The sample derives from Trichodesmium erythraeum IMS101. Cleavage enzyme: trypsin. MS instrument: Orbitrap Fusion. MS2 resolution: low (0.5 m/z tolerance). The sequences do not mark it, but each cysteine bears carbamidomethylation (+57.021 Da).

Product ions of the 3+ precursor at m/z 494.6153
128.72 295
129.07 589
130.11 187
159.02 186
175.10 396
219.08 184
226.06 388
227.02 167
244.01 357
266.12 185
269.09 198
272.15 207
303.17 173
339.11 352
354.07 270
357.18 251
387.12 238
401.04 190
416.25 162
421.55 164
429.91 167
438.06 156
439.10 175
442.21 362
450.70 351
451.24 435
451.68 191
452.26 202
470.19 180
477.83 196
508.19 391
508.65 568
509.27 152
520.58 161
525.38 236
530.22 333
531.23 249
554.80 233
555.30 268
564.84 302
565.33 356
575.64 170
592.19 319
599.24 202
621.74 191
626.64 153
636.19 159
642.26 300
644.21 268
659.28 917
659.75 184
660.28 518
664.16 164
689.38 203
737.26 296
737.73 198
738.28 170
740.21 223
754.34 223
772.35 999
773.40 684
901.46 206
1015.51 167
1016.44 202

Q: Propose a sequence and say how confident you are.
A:
- [Gln->pyro-Glu]-QELLDKIENIKR (confidence 0.99)

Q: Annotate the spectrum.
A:
- y1, 175.10
- y2, 303.17
- y8+++, 339.11
- b3, 354.07
- y6++, 387.12
- y3, 416.25
- y7++, 451.24
- y8++, 508.65
- y4, 530.22
- y9++, 565.33
- y5-NH3, 642.26
- y5, 659.28
- y6-H2O, 754.34
- y6, 772.35
- y8, 1015.51

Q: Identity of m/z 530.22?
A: mz=530.22; ion=y4; description=the last 4 residues (NIKR), charge 1+

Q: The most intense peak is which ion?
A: The signal at m/z 772.35 corresponds to y6, namely the last 6 residues (IENIKR), charge 1+.

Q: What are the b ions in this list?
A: b3.